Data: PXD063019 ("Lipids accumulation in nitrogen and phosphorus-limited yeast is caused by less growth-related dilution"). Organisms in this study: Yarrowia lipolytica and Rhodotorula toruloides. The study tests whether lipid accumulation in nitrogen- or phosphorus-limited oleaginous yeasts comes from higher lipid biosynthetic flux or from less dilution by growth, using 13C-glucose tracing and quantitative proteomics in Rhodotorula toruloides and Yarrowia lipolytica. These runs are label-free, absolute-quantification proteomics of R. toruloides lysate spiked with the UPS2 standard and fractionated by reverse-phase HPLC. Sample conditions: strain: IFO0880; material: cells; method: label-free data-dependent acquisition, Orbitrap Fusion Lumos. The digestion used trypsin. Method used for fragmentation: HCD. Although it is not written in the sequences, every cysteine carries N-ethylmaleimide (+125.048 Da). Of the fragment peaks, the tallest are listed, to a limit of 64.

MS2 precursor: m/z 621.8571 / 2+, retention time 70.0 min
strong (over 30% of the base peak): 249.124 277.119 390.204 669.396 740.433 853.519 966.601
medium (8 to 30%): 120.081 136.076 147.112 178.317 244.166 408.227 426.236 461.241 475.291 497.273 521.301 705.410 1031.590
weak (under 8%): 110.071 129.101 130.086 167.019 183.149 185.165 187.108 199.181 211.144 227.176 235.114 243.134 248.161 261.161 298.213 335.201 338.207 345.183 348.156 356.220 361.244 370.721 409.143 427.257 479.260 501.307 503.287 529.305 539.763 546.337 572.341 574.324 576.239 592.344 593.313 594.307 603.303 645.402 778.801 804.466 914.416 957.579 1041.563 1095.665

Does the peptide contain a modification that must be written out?
None.

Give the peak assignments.
147.112 y1 | 244.166 y2 | 501.307 y5 | 572.341 y6 | 669.396 y7 | 335.201 y7^2+ | 740.433 y8 | 370.721 y8^2+ | 853.519 y9 | 427.257 y9^2+ | 966.601 y10 | 277.119 b2 | 390.204 b3 | 503.287 b4 | 574.324 b5 | 129.101 y1-18 | 130.086 y1-17 | 475.291 y10-17^2+ | 249.124 a2 | 183.149 internal IP-28 | 199.181 internal LL-28 | 211.144 internal IP | 227.176 internal LL | 243.134 internal EL | 298.213 internal LLA | 338.207 internal ELL-18 | 356.220 internal ELL | 426.236 internal PAGSI | 120.081 immonium F

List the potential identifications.
1) FELLAPAGSIPK, 99%

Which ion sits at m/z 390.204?
Ion: b3. m/z: 390.204. Corresponds to the first 3 residues (FEL), charge 1+.

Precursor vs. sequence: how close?
Using the theoretical m/z of 621.8583, one obtains an error of -1.9 ppm.

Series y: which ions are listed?
y1, y2, y5, y6, y7, y8, y9 and y10.